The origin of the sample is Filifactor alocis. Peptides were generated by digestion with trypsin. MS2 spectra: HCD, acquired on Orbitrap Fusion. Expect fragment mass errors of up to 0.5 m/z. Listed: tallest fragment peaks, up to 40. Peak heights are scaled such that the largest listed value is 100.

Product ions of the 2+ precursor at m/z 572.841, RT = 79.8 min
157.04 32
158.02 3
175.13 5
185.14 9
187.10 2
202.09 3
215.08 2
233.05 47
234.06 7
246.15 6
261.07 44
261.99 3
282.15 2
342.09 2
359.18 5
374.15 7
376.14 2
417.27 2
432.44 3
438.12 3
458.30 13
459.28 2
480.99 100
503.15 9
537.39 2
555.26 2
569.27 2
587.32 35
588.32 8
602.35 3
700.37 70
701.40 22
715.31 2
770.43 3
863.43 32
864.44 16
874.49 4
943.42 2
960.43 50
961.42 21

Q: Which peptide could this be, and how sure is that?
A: ALPYIEVLAR, 99%

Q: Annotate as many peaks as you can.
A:
a2+ or y1-H2O+	157.04
y1+	175.13
b2+	185.14
y2+	246.15
b3+	282.15
y3+	359.18
y7++	432.44
y4+	458.30
y4+ M+1	459.28
y8++	480.99
y9++	537.39
y5-H2O+	569.27
y5+	587.32
y5+ M+1	588.32
y6+	700.37
y6+ M+1	701.40
y7+	863.43
y7+ M+1	864.44
y8+	960.43
y8+ M+1	961.42

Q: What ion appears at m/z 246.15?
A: Ion y2+ is the peak at m/z 246.15: the last 2 residues (AR), charge 1+.

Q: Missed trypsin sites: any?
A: No.

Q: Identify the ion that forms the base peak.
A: For m/z 480.99, the assignment is y8++: the last 8 residues (PYIEVLAR), charge 2+.